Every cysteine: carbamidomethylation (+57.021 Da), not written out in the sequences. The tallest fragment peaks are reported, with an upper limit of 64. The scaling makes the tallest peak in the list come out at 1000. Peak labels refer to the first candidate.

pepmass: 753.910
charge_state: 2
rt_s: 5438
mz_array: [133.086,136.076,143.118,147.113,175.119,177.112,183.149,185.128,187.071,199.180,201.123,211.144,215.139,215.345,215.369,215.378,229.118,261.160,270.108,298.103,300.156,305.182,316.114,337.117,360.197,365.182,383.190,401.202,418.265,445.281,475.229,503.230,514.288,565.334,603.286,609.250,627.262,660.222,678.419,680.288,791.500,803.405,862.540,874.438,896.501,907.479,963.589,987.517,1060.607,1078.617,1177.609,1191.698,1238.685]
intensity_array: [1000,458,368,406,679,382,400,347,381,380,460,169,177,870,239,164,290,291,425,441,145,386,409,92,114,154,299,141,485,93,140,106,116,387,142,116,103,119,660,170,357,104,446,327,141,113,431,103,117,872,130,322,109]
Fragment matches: y1 at 147.113; y3 at 305.182; y4 at 418.265; y5 at 565.334; y6 at 678.419; y7 at 791.500; y8 at 862.540; y9 at 963.589; y10 at 1078.617; y11 at 1191.698; b2 at 187.071; b3 at 316.114; y10-H2O at 1060.607; b3-H2O at 298.103; b6-H2O at 627.262; int. GEL at 300.156; int. LDTA at 401.202; int. AILF at 445.281
Hits:
1. EGELDTAILFLASK (prob. 0.99)
PTMs: none | Theoretical neutral mass: 1505.7977 Da | Matched intensity: 40% | Bonds covered: 11 of 13 | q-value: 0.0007

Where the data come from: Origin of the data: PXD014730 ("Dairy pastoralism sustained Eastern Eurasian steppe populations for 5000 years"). The sample: organism: Homo sapiens (ancient); material: dental calculus; extract: demineralized, SP3 protein extraction. Proteolysis: trypsin. The instrument was Q Exactive.